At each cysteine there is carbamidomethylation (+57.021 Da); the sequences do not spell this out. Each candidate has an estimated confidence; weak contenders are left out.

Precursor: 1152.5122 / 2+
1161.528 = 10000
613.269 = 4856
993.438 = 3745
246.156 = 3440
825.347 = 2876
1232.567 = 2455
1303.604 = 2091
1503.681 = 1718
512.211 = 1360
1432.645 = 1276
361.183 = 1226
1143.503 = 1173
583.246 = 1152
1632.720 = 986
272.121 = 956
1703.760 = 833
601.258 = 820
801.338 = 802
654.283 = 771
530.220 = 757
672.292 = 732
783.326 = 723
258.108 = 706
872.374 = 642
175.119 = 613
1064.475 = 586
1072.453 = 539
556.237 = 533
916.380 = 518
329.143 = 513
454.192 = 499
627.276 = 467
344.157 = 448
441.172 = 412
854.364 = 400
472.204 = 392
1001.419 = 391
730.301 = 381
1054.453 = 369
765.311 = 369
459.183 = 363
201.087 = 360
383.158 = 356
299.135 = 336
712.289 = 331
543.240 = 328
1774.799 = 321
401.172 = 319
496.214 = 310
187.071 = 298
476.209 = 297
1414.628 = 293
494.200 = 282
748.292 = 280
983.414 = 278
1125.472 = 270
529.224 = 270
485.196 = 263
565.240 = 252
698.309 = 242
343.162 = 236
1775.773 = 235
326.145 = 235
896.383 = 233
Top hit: ASGGAGEAAEAEAAPAPAPDHDDAR
Estimated confidence: 99%
Modified residues: none | Elemental formula: C93H142N30O39 | Precursor error: +2.1 ppm | Bonds covered: 18 of 24 | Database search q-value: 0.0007 | Residues the ladder does not order: A1-A5, G6-E7, P19-D20
Peak identities: 175.12 [y1]; 187.07 [int(GE)]; 201.09 [int(EA)]; 246.16 [y2]; 258.11 [int(AGE)]; 326.15 [b5-H2O]; 329.14 [int(AGEA)]; 343.16 [int(AAEA)]; 344.16 [b5]; 361.18 [y3]; 459.18 [y4-NH3]; 476.21 [y4]; 512.21 [b7-H2O]; 530.22 [b7]; 583.25 [b8-H2O]; 601.26 [b8]; 613.27 [y5]; 654.28 [b9-H2O]; 672.29 [b9]; 783.33 [b10-H2O]; 801.34 [b10]; 825.35 [y7]; 854.36 [b11-H2O]; 872.37 [b11]; 896.38 [y8]; 983.41 [b12-H2O]; 993.44 [y9]; 1001.42 [b12]; 1064.48 [y10]; 1072.45 [b13]; 1125.47 [b14-H2O]; 1161.53 [y11]; 1232.57 [y12]; 1303.60 [y13]; 1414.63 [y14-H2O]; 1432.65 [y14]; 1503.68 [y15]; 1632.72 [y16]; 1703.76 [y17]; 1774.80 [y18]

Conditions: Organisms in this study: Spodoptera frugiperda and Trichoplusia ni. The sample: strain: Sf21; material: cells; extract: tryptic peptides, high pH reversed-phase prefractionated; method: MaxQuant Andromeda peak list, HCD FTMS. The protein sample was treated with trypsin for digestion. The software merged each recognised isotope cluster into one peak at charge 1.